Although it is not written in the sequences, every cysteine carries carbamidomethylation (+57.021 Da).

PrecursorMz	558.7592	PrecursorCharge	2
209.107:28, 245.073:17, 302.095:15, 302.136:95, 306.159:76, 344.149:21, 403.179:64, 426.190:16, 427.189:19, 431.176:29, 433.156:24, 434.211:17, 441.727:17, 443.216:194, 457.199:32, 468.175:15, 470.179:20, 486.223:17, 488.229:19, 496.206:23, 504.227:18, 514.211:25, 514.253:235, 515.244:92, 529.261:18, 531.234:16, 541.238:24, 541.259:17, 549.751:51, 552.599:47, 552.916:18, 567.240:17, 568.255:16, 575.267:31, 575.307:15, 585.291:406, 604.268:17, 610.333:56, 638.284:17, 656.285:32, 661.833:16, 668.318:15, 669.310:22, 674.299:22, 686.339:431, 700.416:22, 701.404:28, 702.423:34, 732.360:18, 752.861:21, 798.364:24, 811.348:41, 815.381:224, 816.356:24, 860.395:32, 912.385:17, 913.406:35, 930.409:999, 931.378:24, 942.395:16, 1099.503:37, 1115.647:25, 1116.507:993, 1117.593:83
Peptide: SVDETAAHMR (confidence 99%)
Mods: none
Molecular formula: C44H73N15O17S
Monoisotopic mass: 1115.5030 Da
Error: +0.8 ppm
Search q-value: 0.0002
Protein: Methylmalonyl-CoA mutase (Amuc_1984, B2UNS9)
Location: 263-272
Species: Akkermansia muciniphila
Termini: one end was not made by the enzyme
Fragment ions: 302.136 b3, 306.159 y2, 403.179 a4, 426.190 y3-NH3, 431.176 b4, 443.216 y3, 457.199 y8-NH3^2, 514.211 b5-H2O, 514.253 y4, 515.244 y9^2, 549.751 precursor-H2O^2, 585.291 y5, 656.285 b7-H2O, 669.310 y6-NH3, 674.299 b7, 686.339 y6, 798.364 y7-NH3, 811.348 b8, 815.381 y7, 930.409 y8, 942.395 b9, 1116.507 precursor

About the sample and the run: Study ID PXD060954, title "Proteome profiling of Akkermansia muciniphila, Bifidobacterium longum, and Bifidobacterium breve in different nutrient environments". The sample is from Akkermansia muciniphila ATCC BAA-835. Experimental condition: strain: ATCC BAA-835; treatment: monoculture; medium: BHI base medium; material: cell pellet; time: 24 h. Enzymatic digestion was performed using trypsin. The instrument in this experiment was timsTOF Pro.